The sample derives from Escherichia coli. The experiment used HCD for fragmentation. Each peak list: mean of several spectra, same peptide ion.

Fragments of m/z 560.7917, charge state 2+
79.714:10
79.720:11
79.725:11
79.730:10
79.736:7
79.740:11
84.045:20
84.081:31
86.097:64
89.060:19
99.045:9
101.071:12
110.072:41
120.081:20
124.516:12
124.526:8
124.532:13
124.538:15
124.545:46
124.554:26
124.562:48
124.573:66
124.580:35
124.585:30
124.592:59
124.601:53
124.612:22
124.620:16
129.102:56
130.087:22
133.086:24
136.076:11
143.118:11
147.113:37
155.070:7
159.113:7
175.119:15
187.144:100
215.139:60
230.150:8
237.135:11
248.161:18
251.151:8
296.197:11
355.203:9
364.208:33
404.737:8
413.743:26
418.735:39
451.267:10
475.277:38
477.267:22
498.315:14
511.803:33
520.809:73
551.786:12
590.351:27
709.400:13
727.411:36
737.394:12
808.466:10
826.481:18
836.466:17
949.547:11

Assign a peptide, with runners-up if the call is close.
T(ph)LVHLTQTK
Conf.: secure, 99%

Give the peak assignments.
86.097 imm. L/I | 129.102 y1-H2O | 110.072 imm. H | 147.113 y1 | 727.411 y6 | 511.803 prec-H3PO4^2 | 364.208 y6^2 | 84.081 imm. K-NH3 | 590.351 y5 | 413.743 y7^2 | 477.267 y4 | 130.087 y1-NH3 | 84.045 imm. Q-NH3 | 826.481 y7 | 248.161 y2 | 709.400 y6-H2O | 101.071 imm. Q | 551.786 prec-H2O^2 | 296.197 b3-H3PO4 | 451.267 internal VHLT | 808.466 y7-H2O | 355.203 y6-H2O^2 | 404.737 y7-H2O^2 | 230.150 y2-H2O

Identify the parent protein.
PEP-dependent dihydroxyacetone kinase, phosphoryl donor subunit DhaM (dhaM, P37349), residues 379 to 387.

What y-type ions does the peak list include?
y1, y2, y4, y5, y6 and y7.